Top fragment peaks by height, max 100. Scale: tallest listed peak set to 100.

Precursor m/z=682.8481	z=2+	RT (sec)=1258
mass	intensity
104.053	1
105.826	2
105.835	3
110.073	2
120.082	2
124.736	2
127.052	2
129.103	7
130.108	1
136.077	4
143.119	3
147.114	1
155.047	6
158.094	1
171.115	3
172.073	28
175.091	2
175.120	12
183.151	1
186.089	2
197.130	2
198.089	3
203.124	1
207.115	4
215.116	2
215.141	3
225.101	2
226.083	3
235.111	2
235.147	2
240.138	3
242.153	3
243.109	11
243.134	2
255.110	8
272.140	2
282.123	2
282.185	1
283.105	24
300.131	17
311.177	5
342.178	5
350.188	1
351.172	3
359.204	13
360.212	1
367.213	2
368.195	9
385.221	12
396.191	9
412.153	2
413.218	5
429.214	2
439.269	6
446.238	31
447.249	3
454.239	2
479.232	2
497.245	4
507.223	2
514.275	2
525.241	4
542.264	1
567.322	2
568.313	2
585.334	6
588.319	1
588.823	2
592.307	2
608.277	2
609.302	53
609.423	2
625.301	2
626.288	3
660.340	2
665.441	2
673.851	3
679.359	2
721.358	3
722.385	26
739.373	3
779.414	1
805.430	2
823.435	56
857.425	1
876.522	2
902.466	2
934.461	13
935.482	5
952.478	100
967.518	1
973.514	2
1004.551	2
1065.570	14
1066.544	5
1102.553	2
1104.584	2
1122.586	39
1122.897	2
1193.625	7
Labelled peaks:
- y1, 175.120
- y3, 359.204
- y4, 446.238
- y5, 609.302
- y6, 722.385
- y7, 823.435
- y8, 952.478
- y9, 1065.570
- y10, 1122.586
- y11, 1193.625
- b2, 172.073
- b3, 243.109
- b4, 300.131
- b5, 413.218
- b6, 542.264
- y1-NH3, 158.094
- y3-NH3, 342.178
- y4-NH3, 429.214
- y7-H2O, 805.430
- y8-H2O, 934.461
- y10-H2O, 1104.584
- b2-NH3, 155.047
- b3-H2O, 225.101
- b3-NH3, 226.083
- b4-H2O, 282.123
- b4-NH3, 283.105
- b5-NH3, 396.191
- b6-NH3, 525.241
- b7-H2O, 625.301
- b7-NH3, 626.288
- b8-NH3, 739.373
- a3, 215.116
- a5, 385.221
- precursor-H2O 2+, 673.851
- internal-GI-CO, 143.119
- internal-GI, 171.115
- internal-NA, 186.089
- internal-TL-H2O, 197.130
- internal-TL, 215.141
- internal-AGI, 242.153
- internal-IE, 243.134
- imm(Y), 136.077
Hits:
#1 GNAGIETLYSPSR	very high, 99%
Mods: none; Molecular formula: C58H93N17O21; Calculated mass: 1363.6732 Da; Error: +6.2 ppm; Explained intensity: 78%; Backbone bonds with an ion: 10 of 12; Organism: Acididesulfobacillus acetoxydans; Neutral mass: 1363.682 Da

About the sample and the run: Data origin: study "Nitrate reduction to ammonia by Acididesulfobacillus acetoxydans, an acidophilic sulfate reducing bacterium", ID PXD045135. Sample from Acididesulfobacillus acetoxydans. The sample: strain: DSM 29876; material: cells; medium: anoxic basal medium with glycerol and yeast extract; time: mid-exponential phase; treatment: nitrate as electron acceptor (20 mM nitrate). Digestion was done with trypsin. Instrument: Orbitrap Exploris 480; fragmentation: HCD.